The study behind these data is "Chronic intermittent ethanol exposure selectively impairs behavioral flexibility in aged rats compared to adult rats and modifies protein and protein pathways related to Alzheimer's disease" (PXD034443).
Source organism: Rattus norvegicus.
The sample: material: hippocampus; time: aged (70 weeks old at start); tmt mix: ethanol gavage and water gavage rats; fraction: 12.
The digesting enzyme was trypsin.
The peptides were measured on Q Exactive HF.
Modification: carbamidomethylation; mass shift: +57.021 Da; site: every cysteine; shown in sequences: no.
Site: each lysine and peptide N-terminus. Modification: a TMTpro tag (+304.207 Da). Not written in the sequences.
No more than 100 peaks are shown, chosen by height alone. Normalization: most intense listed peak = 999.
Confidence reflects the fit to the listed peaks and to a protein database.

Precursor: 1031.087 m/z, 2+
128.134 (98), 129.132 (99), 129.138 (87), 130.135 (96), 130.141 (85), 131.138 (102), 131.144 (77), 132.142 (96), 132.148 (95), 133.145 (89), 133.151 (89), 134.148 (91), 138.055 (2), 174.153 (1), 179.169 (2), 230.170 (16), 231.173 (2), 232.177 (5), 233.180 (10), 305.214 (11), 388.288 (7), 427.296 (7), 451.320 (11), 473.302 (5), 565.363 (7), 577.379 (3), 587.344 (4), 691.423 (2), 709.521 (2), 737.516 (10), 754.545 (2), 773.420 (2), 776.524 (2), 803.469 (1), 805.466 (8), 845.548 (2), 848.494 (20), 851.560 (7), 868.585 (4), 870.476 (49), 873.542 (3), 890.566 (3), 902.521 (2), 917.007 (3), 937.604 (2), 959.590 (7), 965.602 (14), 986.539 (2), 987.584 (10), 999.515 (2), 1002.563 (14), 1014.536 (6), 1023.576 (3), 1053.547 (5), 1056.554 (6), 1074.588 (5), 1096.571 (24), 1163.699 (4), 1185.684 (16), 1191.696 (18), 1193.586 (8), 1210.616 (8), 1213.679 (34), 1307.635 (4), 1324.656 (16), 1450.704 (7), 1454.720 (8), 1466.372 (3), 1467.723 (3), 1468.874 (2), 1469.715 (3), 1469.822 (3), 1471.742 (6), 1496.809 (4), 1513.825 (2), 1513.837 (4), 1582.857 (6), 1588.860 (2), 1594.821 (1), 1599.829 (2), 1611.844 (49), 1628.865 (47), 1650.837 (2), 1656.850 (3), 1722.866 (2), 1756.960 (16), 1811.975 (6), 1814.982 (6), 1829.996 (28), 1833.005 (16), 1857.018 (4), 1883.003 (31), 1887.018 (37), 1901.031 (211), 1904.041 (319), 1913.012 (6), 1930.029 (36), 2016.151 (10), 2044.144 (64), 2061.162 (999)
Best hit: KNNPEPWNK with a sodium ion in place of a proton (+21.982 Da); the site is not settled (low, 40%)
Fragment assignments: 451.320 = y1, 565.363 = y2, 848.494 = y4, 999.515 = y5, 1096.571 = y6, 1210.616 = y7, 1324.656 = y8, 737.516 = b1, 851.560 = b2, 965.602 = b3, 1213.679 = b5, 1496.809 = b7, 1193.586 = y7-17, 1307.635 = y8-17, 709.521 = a1, 937.604 = a3, 1185.684 = a5, 2061.162 = precursor, 305.214 = cleaved tag, 128.134 = tag reporter, 129.132 = tag reporter, 129.138 = tag reporter, 130.135 = tag reporter, 130.141 = tag reporter, 131.138 = tag reporter, 131.144 = tag reporter, 132.142 = tag reporter, 132.148 = tag reporter, 133.145 = tag reporter, 133.151 = tag reporter, 134.148 = tag reporter